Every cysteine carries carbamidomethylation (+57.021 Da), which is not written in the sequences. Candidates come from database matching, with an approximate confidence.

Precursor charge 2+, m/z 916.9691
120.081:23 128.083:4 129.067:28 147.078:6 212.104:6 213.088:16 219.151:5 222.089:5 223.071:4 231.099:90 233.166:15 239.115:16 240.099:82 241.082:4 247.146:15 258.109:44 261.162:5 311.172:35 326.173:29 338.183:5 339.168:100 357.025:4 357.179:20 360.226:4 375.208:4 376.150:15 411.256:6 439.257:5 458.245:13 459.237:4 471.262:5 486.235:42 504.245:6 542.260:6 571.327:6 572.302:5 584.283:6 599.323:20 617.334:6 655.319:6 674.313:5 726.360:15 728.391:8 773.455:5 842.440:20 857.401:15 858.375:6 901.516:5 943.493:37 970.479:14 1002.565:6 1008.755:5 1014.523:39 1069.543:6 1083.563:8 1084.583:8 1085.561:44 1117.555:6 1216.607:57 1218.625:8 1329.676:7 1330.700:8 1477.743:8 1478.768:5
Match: Q[Deamidated]QVFIMAATNRPDIID
Reliability: very strong, 98%
Could also be: nothing close
PTMs: deamidation on Q1; Chemical formula: C80H129N21O26S; Calculated mass: 1831.9138 Da; Error: +5.4 ppm; Species: Homo sapiens; Observed mass: 1831.924 Da; Order not fixed by the main ion series: Q1-Q2, P12-D16
Peak labels:
120.081 23 imm. F
128.083 4 ?
129.067 28 ?
147.078 6 ?
212.104 6 ?
213.088 16 internal PD
219.151 5 internal VF-28
222.089 5 ?
223.071 4 ?
231.099 90 ?
233.166 15 internal FI-28
239.115 16 ?
240.099 82 b2-18
241.082 4 b2-17
247.146 15 internal VF
258.109 44 b2
261.162 5 internal FI
311.172 35 ?
326.173 29 internal PDI
338.183 5 ?
339.168 100 b3-18
357.025 4 ?
357.179 20 b3
360.226 4 ?
375.208 4 ?
376.150 15 ?
411.256 6 ?
439.257 5 internal PDII
458.245 13 ?
459.237 4 ?
471.262 5 ?
486.235 42 b4-18
504.245 6 b4
542.260 6 ?
571.327 6 ?
572.302 5 y5
584.283 6 ?
599.323 20 b5-18
617.334 6 b5
655.319 6 ?
674.313 5 ?
726.360 15 ?
728.391 8 y6
773.455 5 ?
842.440 20 y7
857.401 15 ?
858.375 6 ?
901.516 5 ?
943.493 37 y8
970.479 14 ?
1002.565 6 ?
1008.755 5 ?
1014.523 39 y9
1069.543 6 ?
1083.563 8 ?
1084.583 8 ?
1085.561 44 y10
1117.555 6 ?
1216.607 57 y11
1218.625 8 ?
1329.676 7 y12
1330.700 8 ?
1477.743 8 ?
1478.768 5 ?

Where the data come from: This sample is of Homo sapiens origin. Precursors were fragmented using HCD.